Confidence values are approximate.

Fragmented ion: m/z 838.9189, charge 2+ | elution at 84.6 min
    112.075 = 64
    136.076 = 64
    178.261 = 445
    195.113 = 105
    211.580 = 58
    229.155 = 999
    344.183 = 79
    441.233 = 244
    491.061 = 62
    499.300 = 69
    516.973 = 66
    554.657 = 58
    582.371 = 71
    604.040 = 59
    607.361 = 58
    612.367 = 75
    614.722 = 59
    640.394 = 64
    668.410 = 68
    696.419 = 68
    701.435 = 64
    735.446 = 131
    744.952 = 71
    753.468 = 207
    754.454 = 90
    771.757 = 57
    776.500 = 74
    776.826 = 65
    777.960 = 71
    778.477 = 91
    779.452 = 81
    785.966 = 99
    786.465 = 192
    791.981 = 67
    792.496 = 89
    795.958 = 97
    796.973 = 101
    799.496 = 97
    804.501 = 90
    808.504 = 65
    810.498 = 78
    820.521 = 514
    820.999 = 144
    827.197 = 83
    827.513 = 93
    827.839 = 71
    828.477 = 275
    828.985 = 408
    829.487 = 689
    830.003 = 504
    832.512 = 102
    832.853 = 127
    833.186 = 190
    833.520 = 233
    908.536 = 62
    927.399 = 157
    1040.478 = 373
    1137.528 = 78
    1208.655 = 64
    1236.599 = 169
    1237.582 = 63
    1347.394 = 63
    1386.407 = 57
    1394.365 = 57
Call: TQIHSDMNLPVPDPI (very likely)
Modifications: none | Chemical formula: C73H117N19O24S | Share of listed intensity explained: 22% | Cleavages seen: 6 of 14 | Source protein: Proteasome activator complex subunit 3 (PSME3, P61289) | Organism: Homo sapiens | Order taken from the database: T1-N8, P14-I15
Ions assigned:
    112.075 = 64 = n/a
    136.076 = 64 = n/a
    178.261 = 445 = n/a
    195.113 = 105 = n/a
    211.580 = 58 = n/a
    229.155 = 999 = y2+
    344.183 = 79 = y3+
    441.233 = 244 = y4+
    491.061 = 62 = n/a
    499.300 = 69 = n/a
    516.973 = 66 = n/a
    554.657 = 58 = n/a
    582.371 = 71 = n/a
    604.040 = 59 = n/a
    607.361 = 58 = n/a
    612.367 = 75 = n/a
    614.722 = 59 = n/a
    640.394 = 64 = n/a
    668.410 = 68 = n/a
    696.419 = 68 = n/a
    701.435 = 64 = n/a
    735.446 = 131 = n/a
    744.952 = 71 = n/a
    753.468 = 207 = n/a
    754.454 = 90 = n/a
    771.757 = 57 = n/a
    776.500 = 74 = n/a
    776.826 = 65 = n/a
    777.960 = 71 = n/a
    778.477 = 91 = n/a
    779.452 = 81 = n/a
    785.966 = 99 = n/a
    786.465 = 192 = n/a
    791.981 = 67 = n/a
    792.496 = 89 = n/a
    795.958 = 97 = n/a
    796.973 = 101 = n/a
    799.496 = 97 = n/a
    804.501 = 90 = n/a
    808.504 = 65 = n/a
    810.498 = 78 = n/a
    820.521 = 514 = n/a
    820.999 = 144 = n/a
    827.197 = 83 = n/a
    827.513 = 93 = n/a
    827.839 = 71 = n/a
    828.477 = 275 = n/a
    828.985 = 408 = n/a
    829.487 = 689 = n/a
    830.003 = 504 = n/a
    832.512 = 102 = n/a
    832.853 = 127 = n/a
    833.186 = 190 = n/a
    833.520 = 233 = n/a
    908.536 = 62 = n/a
    927.399 = 157 = b8+
    1040.478 = 373 = b9+
    1137.528 = 78 = b10+
    1208.655 = 64 = n/a
    1236.599 = 169 = b11+
    1237.582 = 63 = n/a
    1347.394 = 63 = n/a
    1386.407 = 57 = n/a
    1394.365 = 57 = n/a

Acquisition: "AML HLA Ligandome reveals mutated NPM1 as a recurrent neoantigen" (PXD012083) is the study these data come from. The origin of the sample is Homo sapiens. The sample: clinical group: acute myeloid leukemia; extract: HLA-bound peptides (immunoprecipitation). The workflow contained no protease digestion step. Fragmentation used: HCD.